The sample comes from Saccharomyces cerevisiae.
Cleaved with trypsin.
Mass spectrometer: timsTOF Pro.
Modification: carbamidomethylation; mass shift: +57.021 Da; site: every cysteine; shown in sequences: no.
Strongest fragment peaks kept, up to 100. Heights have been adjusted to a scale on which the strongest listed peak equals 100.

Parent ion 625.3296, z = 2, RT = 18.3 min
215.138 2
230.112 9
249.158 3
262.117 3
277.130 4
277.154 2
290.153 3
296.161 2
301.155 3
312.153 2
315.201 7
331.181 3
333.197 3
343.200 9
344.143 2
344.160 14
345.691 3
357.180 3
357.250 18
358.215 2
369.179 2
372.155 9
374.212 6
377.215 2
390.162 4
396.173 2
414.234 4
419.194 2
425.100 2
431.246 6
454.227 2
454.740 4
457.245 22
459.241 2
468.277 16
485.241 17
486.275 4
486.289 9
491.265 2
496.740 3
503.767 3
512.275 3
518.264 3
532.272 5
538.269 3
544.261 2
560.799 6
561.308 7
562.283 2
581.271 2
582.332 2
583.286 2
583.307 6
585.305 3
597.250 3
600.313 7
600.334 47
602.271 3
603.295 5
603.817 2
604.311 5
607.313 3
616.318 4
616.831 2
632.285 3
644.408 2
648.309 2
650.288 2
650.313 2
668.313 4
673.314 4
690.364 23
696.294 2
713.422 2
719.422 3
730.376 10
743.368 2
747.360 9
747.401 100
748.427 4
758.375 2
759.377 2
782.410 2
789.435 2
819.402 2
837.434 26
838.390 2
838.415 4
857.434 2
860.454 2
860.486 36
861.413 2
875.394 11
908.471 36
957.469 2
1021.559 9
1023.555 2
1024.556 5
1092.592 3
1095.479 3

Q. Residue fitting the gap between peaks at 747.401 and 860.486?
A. That is a gap of 113.085, so it matches leucine or isoleucine (L/I) (residue mass 113.084).

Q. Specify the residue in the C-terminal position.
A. K (lysine).

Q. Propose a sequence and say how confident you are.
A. EPYLFNEPLK
ID confidence: probable

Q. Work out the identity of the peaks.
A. y3 357.250, y4 486.289, y5 600.334, y6 747.401, y6++ 374.212, y7 860.486, y8 1023.555, y8++ 512.275, y9++ 560.799, b3 390.162, b5 650.313, y4-H2O 468.277, y5-H2O 582.332, y5-NH3 583.307, y6-NH3 730.376, y8-NH3++ 503.767, b3-H2O 372.155, b4-H2O 485.241, b7-H2O 875.394, parent-H2O++ 616.318, int YL-CO 249.158, int FN 262.117, int YL 277.154, int NEPL 454.227

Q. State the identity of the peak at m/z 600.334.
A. The ion observed at m/z 600.334 is y5. It represents the last 5 residues (NEPLK), charge 1+.

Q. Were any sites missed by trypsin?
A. No missed cleavages.

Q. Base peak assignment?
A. The signal at m/z 747.401 is annotated y6: the last 6 residues (FNEPLK), charge 1+.